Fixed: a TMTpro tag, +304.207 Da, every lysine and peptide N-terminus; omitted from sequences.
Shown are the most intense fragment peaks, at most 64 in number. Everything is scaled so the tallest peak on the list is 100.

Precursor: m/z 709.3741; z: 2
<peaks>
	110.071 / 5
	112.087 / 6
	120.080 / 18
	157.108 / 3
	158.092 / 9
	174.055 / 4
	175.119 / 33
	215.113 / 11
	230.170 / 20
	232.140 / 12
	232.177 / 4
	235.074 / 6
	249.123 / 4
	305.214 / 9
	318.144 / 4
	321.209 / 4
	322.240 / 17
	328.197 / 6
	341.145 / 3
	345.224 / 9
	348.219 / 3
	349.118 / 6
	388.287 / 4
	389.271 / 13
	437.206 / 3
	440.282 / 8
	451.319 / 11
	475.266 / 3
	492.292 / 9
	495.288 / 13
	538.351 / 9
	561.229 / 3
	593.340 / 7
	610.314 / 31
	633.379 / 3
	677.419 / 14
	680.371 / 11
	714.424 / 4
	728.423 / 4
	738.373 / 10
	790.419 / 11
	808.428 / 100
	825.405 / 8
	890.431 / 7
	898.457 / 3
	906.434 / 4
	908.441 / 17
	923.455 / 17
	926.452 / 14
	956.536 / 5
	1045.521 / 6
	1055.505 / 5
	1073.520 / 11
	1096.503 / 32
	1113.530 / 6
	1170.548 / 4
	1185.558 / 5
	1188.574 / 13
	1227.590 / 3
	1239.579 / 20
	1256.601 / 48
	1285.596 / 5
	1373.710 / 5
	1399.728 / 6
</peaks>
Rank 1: W(kyn)DQSTFIGR
Assignment confidence: likely, 80%
Not ruled out: W(kyn)DQSTFLGR (long shot, 10%)
Leucine and isoleucine cannot be told apart here.
Measured neutral mass: 1416.734 Da
Assignments, assuming the first:
ion	m/z
y_7	808.428
y_1	175.119
b_2	610.314
immonium F	120.080
y_8	923.455
b_5-H2O	908.441
b_5	926.452
b_1	495.288
y_2	232.140
y_7-H2O	790.419
b_6	1073.520
y_2-NH3	215.113
y_6	680.371
b_3	738.373
tag ion	305.214
y_1-NH3	158.092
y_3	345.224
y_4	492.292
b_4	825.405
y_5	593.340
y_3-NH3	328.197
immonium R-NH3	112.087
a_6	1045.521
b_6-H2O	1055.505
int TF	249.123
y_8-NH3	906.434
y_4-NH3	475.266
a_5	898.457
y_1-H2O	157.108

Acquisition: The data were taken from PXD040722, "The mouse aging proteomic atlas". Material from Mus musculus was analysed. Experimental condition: strain: C57BL/6J; genotype: wild type; mixed in run: ages 6, 15, 24 and 30 months. Enzyme: trypsin. The mass spectrometer used for acquisition was Orbitrap Fusion Lumos.